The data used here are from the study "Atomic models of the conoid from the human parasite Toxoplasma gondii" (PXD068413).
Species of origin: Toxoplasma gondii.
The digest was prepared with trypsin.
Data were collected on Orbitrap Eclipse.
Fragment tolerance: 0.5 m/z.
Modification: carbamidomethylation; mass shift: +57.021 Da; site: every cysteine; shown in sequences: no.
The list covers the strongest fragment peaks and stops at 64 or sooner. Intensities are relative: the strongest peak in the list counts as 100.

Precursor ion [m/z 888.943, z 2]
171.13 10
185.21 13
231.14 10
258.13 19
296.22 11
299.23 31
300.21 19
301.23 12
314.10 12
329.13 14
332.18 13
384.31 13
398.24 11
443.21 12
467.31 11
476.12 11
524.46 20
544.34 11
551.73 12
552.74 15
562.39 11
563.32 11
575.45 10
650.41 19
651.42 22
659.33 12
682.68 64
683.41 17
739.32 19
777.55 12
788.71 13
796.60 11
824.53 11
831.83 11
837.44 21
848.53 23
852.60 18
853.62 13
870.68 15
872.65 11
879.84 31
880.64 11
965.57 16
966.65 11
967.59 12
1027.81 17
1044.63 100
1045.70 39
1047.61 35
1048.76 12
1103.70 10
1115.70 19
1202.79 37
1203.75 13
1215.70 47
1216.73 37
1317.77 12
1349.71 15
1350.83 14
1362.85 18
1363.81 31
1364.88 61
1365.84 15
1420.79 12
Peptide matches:
1. AVGEAFSAPVATNEASQK	very strong
Formula: C76H121N21O28
Calculated mass: 1775.8690 Da
Share of listed intensity explained: 35%
Protein: Uncharacterized protein (TGME49_266840, S8G7B2)
Residues: 221-238
Measured neutral mass: 1775.871 Da
Order taken from the database: A1-V2, G3-E4, P9-V10, T12-N13, E14-K18
Fragment annotation: 171.13 b2, 544.34 y5-H2O, 562.39 y5, 575.45 b6, 777.55 y7, 848.53 y8, 879.84 prec-H2O^2, 1044.63 y10, 1045.70 y10 M+1, 1115.70 y11, 1202.79 y12, 1203.75 y12 M+1, 1215.70 b13, 1216.73 b13 M+1, 1349.71 y13, 1350.83 y13 M+1, 1420.79 y14